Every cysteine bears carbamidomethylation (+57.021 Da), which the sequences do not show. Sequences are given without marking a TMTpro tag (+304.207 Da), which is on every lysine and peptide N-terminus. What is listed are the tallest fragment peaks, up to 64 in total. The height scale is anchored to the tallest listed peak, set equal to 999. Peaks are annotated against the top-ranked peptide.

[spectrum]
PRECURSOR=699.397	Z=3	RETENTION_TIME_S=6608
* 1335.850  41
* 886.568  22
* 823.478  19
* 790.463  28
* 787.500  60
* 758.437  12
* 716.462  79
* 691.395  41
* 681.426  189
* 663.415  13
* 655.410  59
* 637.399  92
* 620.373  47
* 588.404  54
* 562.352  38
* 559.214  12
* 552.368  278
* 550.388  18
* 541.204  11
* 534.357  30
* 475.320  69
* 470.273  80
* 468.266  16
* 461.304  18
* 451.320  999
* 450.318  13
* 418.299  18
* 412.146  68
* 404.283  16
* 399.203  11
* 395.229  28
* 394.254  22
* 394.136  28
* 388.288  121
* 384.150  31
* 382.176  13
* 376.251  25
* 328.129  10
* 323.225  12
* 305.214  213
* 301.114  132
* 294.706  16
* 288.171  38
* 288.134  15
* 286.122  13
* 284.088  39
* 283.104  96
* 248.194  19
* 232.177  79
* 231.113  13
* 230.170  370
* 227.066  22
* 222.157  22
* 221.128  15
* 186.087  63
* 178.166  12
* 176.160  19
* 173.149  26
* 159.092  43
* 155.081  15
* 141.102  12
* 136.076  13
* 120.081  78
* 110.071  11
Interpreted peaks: 451.320 y(1) | 637.399 y(2) | 823.478 y(3) | 376.251 b(1) | 475.320 b(2) | 588.404 b(3) | 716.462 b(4) | 787.500 b(5) | 886.568 b(6) | 620.373 y(2)-17 | 301.114 int(DGQ) | 159.092 immonium W | 305.214 tag ion
Leading candidate: AVLQAVSDGQWWK, confident
Mods: only the fixed ones
Elemental formula: C85[13C]14H152N20[15N]4O25
Calculated mass: 2095.1712 Da
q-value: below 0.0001
Protein match: Neuroblastoma amplified sequence (Nbas, E9Q411)
Position in protein: 1424-1436
Taxon: Mus musculus
Precursor neutral mass: 2095.169 Da
Order not shown by the fragments: S7-Q10

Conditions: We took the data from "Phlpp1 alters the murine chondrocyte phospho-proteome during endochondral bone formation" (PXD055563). Sample source (organism): Mus musculus. Sample details: material: chondrocytes; extract: total protein (unenriched); fraction: 06. The protein sample was treated with trypsin for digestion. Source instrument: Orbitrap Fusion Lumos.